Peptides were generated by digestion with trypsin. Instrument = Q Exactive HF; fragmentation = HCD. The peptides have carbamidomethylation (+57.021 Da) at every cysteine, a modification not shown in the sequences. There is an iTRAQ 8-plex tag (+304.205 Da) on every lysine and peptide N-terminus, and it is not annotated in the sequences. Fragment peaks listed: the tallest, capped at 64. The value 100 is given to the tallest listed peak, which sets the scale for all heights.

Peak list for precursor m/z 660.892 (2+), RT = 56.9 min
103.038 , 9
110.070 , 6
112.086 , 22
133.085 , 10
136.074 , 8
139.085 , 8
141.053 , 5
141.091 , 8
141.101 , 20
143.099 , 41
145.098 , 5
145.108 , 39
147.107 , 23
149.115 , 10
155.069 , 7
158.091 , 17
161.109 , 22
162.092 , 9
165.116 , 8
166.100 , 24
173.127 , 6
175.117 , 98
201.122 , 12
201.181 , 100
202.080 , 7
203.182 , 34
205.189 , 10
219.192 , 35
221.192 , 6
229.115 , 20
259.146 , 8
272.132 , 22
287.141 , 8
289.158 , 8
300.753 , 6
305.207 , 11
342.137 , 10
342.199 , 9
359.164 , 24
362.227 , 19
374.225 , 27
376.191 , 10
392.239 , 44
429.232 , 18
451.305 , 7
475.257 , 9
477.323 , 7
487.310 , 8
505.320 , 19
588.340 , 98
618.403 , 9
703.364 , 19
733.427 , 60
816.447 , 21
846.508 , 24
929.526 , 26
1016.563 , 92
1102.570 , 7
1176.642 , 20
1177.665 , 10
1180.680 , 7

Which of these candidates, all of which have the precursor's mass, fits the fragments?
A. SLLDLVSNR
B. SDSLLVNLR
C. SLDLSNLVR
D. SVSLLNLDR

A (SLLDLVSNR). Ion types: b and y; matched: 13 for A, 3 for B, 7 for C and 3 for D.

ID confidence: very strong
Peak annotations:
* 175.117 = y1
* 289.158 = y2
* 376.191 = y3
* 475.257 = y4
* 588.340 = y5
* 703.364 = y6
* 816.447 = y7
* 929.526 = y8
* 392.239 = b1
* 505.320 = b2
* 618.403 = b3
* 733.427 = b4
* 846.508 = b5
* 158.091 = y1-NH3
* 272.132 = y2-NH3
* 359.164 = y3-NH3
* 487.310 = b2-H2O
* 477.323 = a2
* 342.199 = internal LLD
* 112.086 = immonium R-NH3
* 305.207 = intact tag